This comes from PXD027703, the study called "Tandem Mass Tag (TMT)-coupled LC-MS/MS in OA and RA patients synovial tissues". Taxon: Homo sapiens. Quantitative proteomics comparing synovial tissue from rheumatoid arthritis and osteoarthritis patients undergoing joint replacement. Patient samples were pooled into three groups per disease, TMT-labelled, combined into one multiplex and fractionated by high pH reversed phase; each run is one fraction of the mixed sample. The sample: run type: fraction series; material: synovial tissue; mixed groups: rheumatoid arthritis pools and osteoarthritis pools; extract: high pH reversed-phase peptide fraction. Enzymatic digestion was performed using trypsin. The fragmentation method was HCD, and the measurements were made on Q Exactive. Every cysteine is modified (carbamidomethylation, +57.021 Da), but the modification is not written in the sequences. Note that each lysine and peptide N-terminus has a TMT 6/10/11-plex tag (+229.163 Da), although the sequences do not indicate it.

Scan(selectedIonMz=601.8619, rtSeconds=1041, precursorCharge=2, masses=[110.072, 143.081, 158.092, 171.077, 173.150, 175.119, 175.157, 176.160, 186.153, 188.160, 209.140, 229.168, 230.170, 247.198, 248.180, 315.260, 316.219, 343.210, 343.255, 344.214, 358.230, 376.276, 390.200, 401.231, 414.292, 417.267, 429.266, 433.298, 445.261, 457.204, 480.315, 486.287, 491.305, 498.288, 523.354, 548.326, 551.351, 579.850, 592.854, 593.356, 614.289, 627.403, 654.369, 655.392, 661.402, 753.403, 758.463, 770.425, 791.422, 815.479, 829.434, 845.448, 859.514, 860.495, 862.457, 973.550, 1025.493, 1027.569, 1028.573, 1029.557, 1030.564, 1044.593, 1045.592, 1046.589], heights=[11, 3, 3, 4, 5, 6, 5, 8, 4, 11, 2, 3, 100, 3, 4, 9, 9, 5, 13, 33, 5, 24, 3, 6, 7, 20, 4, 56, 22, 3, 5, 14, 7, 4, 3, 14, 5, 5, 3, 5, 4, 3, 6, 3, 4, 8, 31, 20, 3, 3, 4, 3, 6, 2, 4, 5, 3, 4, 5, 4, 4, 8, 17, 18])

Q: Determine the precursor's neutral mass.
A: Result 1201.709 Da; calc: (m/z − 1.00728) × 2.

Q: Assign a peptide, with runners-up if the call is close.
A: NTPIDGK, high, 99%

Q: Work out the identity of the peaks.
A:
whole tag 230.170
a1 316.219
b1 344.214
y1 376.276
a2 417.267
y2 433.298
b2 445.261
y3 548.326
p-H2O^2 592.854
b5-NH3 753.403
y5 758.463
b5 770.425
y6 859.514

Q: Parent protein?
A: Complement component C8 beta chain (C8B, P07358), residues 541 to 547.

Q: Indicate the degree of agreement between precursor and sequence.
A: The expected m/z is 601.8609, making the error +1.7 ppm.

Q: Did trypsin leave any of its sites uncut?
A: None present.